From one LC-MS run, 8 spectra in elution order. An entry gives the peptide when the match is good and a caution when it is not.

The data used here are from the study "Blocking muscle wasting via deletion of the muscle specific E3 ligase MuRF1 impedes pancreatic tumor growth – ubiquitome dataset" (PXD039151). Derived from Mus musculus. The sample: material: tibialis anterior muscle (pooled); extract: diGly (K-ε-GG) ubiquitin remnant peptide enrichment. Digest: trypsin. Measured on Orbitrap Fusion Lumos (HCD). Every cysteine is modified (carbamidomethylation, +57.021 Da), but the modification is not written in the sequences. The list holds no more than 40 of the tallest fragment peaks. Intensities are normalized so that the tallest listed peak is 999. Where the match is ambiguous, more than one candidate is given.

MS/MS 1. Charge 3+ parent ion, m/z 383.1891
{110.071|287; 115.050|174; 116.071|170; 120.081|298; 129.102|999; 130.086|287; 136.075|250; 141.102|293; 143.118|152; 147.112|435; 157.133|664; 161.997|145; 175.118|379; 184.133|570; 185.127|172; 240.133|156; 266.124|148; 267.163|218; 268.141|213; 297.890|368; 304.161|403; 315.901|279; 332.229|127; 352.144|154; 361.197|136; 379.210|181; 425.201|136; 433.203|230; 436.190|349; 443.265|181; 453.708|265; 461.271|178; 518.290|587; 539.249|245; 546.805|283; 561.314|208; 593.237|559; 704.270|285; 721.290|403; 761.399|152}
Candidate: ALK(+114.04)QCEER (confidence 0.98)
Mass error: +0.3 ppm
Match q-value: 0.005
Source protein: Lysosomal cobalamin transport escort protein LMBD1 (Lmbrd1, Q8K0B2)
Position in protein: 265-272
Species: Mus musculus
Measured neutral mass: 1146.545 Da
Fragment ions:
- a2, 157.133
- y1, 175.118
- b2, 185.127
- y2, 304.161
- y5-H2O(2+), 352.144
- y3, 433.203
- y4, 593.237
- y5-NH3, 704.270
- y5, 721.290

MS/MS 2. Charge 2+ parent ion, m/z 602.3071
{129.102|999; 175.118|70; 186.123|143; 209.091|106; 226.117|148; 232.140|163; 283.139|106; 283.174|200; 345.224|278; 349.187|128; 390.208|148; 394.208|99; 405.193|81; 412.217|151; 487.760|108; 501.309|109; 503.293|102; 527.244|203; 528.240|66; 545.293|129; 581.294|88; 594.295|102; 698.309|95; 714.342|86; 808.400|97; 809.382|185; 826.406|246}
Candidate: none found
Measured neutral mass: 1202.600 Da

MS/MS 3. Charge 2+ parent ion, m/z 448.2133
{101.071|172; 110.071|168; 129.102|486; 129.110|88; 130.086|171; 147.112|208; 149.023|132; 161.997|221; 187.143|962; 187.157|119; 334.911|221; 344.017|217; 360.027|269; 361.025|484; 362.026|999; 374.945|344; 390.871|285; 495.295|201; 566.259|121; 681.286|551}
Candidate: unidentified
Measured neutral mass: 894.412 Da

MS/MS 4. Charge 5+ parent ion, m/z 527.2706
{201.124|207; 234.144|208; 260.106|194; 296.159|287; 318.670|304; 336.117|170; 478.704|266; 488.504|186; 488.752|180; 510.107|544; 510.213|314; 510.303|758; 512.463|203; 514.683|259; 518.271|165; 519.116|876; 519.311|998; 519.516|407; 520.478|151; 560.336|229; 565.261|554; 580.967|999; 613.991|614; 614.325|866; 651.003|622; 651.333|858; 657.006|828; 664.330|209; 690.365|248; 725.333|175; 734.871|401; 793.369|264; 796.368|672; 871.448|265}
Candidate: TKDGYVEVSGKHEEKQQEGGIVSK (confidence 0.90)
Mass error: +1.0 ppm
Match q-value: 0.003
Source protein: Heat shock protein beta-8 (Hspb8, Q9JK92)
Position in protein: 114-137
Species: Mus musculus
Measured neutral mass: 2631.317 Da
Fragment ions:
- y2, 234.144
- int. DGY, 336.117
- y6, 560.336
- b5, 565.261
- y16(3+), 580.967
- y17(3+), 613.991
- y17(3+)+i, 614.325
- b12(2+), 651.333
- y18(3+), 657.006
- b6, 664.330
- y13(2+), 734.871
- b7, 793.369

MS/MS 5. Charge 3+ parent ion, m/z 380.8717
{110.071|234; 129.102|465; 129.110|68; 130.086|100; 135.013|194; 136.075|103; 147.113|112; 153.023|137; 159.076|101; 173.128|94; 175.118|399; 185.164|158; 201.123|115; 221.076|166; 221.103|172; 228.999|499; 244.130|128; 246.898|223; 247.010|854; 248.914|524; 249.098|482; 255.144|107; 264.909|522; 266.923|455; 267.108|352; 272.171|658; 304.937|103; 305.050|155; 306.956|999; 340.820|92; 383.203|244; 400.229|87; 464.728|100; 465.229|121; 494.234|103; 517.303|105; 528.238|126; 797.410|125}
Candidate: unassigned
Measured neutral mass: 1139.593 Da

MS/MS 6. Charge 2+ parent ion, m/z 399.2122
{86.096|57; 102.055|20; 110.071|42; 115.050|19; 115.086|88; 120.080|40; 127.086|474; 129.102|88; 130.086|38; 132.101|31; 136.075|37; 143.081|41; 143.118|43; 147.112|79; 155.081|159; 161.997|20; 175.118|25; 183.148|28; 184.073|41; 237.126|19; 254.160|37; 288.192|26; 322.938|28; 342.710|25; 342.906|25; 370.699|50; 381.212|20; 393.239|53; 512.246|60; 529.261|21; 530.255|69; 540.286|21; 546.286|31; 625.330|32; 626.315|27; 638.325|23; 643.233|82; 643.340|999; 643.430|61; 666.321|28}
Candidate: none found
Measured neutral mass: 796.410 Da

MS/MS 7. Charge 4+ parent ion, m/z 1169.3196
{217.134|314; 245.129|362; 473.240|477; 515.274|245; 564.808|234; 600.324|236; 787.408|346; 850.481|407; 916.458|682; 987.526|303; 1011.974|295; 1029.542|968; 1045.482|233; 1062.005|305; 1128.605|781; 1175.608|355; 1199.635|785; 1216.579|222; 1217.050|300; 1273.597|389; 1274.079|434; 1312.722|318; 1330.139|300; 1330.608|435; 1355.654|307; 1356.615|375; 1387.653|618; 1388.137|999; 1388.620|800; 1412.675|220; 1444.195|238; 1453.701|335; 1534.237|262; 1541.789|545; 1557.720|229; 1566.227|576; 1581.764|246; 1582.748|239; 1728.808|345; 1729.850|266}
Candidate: unknown
Measured neutral mass: 4673.249 Da

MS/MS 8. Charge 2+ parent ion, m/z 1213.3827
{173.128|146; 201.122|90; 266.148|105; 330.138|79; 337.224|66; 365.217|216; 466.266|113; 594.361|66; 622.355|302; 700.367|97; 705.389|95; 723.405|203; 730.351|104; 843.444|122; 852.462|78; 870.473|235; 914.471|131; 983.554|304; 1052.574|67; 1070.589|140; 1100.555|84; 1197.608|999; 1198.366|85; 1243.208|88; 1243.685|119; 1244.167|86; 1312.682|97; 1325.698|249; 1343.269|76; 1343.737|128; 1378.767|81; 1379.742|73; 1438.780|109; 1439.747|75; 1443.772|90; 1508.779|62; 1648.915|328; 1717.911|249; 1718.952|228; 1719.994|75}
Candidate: unknown
Measured neutral mass: 2424.751 Da